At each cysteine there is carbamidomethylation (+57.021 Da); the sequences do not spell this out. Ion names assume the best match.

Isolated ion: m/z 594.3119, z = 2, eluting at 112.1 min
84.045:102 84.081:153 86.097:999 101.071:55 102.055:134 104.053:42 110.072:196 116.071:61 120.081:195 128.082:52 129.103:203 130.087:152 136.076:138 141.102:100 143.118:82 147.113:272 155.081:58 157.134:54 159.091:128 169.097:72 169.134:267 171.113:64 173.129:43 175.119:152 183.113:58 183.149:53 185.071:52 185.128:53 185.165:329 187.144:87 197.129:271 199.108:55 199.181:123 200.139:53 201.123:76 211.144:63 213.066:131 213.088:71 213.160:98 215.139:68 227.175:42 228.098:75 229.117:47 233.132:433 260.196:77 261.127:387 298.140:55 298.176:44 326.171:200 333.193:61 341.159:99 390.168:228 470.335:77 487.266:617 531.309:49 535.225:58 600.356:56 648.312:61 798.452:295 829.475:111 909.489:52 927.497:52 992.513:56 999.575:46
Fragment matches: 147.113 -> y1 +K; 333.193 -> y2 +W; 487.266 -> y4 +PG; 600.356 -> y5 +L; 798.452 -> y7 +PT; 927.497 -> y8 +E; 261.127 -> b2 +M[+15.9949]L; 390.168 -> b3 +E; 129.103 -> y1-H2O; 130.087 -> y1-NH3; 909.489 -> y8-H2O; 197.129 -> b2-CH4SO; 326.171 -> b3-CH4SO; 233.132 -> a2; 155.081 -> PG internal; 171.113 -> PT-CO internal; 183.149 -> LP-CO internal; 187.144 -> TL-CO internal; 199.108 -> PT internal; 211.144 -> LP internal; 215.139 -> TL internal; 341.159 -> PGW internal; 84.045 -> immonium E-H2O; 84.081 -> immonium K-NH3; 86.097 -> immonium L/I; 102.055 -> immonium E; 104.053 -> immonium M; 159.091 -> immonium W
Sequence: M[+15.9949]LEPTLPGWK
Conf.: very strong
Also possible: none
PTMs: oxidation on M1; Formula: C55H86N12O15S; Error: +3.0 ppm; Matched intensity: 62%; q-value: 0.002; From protein: Phosphoenolpyruvate carboxykinase [GTP] (pck-2, O02286); Protein positions: 326-335; Organism: Caenorhabditis elegans; Cleavage: one end was not made by the enzyme; Residues whose order the peaks leave open: M1-L2, P4-T5, P7-G8

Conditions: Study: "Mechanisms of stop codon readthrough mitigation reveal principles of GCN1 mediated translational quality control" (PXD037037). The study covers Caenorhabditis elegans and Homo sapiens. The protease used was trypsin. Fragmentation: HCD; instrument: Q Exactive HF.